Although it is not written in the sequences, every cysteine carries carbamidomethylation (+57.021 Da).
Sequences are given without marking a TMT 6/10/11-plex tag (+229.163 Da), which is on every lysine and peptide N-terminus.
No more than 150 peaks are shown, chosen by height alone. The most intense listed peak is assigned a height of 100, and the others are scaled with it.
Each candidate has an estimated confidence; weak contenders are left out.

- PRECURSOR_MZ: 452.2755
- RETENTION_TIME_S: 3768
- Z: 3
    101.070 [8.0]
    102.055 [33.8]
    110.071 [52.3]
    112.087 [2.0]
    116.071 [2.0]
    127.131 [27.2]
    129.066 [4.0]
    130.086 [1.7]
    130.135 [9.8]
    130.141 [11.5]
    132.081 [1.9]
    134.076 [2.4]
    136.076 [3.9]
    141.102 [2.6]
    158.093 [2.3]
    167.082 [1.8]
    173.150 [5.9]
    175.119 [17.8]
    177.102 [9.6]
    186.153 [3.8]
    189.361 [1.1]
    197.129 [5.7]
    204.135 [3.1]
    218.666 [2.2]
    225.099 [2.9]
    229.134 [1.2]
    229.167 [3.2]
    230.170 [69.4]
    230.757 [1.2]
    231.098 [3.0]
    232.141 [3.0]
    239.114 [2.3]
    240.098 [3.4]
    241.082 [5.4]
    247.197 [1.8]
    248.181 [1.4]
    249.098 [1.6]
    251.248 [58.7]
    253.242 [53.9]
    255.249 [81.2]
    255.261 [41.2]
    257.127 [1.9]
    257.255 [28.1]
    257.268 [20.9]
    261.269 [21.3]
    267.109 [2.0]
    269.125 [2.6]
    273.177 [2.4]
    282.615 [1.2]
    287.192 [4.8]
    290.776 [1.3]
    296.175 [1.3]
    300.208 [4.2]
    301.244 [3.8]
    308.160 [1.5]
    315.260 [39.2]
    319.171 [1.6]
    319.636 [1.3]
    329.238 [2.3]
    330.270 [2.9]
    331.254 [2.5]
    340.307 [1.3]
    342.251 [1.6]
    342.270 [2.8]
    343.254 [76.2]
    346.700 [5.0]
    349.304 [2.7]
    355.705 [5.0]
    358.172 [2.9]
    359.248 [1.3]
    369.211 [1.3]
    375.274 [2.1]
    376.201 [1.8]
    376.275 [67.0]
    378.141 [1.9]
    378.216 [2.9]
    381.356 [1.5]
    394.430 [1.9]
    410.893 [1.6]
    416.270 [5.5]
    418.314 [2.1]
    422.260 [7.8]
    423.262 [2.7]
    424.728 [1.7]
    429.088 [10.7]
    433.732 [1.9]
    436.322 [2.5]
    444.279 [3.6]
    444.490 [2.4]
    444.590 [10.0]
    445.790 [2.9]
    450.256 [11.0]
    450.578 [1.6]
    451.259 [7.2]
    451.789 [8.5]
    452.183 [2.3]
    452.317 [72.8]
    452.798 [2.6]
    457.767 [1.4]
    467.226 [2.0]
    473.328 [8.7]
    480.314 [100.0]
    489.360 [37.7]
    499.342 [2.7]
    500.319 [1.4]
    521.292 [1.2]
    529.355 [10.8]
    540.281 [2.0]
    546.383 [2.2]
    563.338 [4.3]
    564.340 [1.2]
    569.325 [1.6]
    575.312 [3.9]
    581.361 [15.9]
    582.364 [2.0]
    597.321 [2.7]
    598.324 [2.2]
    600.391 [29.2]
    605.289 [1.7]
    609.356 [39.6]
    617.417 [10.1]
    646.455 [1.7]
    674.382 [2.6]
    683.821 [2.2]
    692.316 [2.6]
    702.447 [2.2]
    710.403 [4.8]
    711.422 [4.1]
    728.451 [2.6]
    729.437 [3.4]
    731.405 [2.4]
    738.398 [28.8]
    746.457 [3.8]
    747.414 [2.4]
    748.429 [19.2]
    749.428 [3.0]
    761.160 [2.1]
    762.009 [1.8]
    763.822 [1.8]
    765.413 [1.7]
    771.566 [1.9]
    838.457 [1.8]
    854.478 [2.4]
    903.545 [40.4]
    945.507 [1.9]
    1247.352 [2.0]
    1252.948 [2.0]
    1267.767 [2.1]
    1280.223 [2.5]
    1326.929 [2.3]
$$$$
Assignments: immonium Q (101.070), immonium E (102.055), immonium H (110.071), tag reporter (127.131), tag reporter (130.135), tag reporter (130.141), tag ion (230.170), int(HE-CO) (239.114), int(HE-H2O) (249.098), int(HE) (267.109), b3-H2O²⁺ (296.175), a1 (315.260), b1 (343.254), y1-NH3 (359.248), y1 (376.275), b5-H2O²⁺ (424.728), b5²⁺ (433.732), b2 (480.314), y2 (489.360), a3 (581.361), a3 iso1 (582.364), y3-NH3 (600.391), b3 (609.356), y3 (617.417), a4 (710.403), y4-H2O (728.451), y4-NH3 (729.437), b4 (738.398), y4 (746.457)
Peptide call: IHEEQLK
ID confidence: confident
Molecular formula: C55[13C]8H105N13[15N]2O17; Theoretical neutral mass: 1353.8022 Da; Mass error: +1.8 ppm; Matched intensity: 46%; Bonds covered: 6 of 6; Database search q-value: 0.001; Source protein: Eukaryotic translation initiation factor 3 subunit A (EIF3A, A0A3Q2CF84); Protein positions: 813-819; Protein's organism: Cyprinodon variegatus

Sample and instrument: The origin of the sample is Cyprinodon variegatus. Sample details: run type: fraction series; material: liver; sex: male; TMT mix: 5 ethinyl estradiol 100 ng/L pools and 5 solvent control (DMSO) pools; time: 7 days exposure. The protease here was trypsin. Mass spectrometer used: LTQ Orbitrap Elite.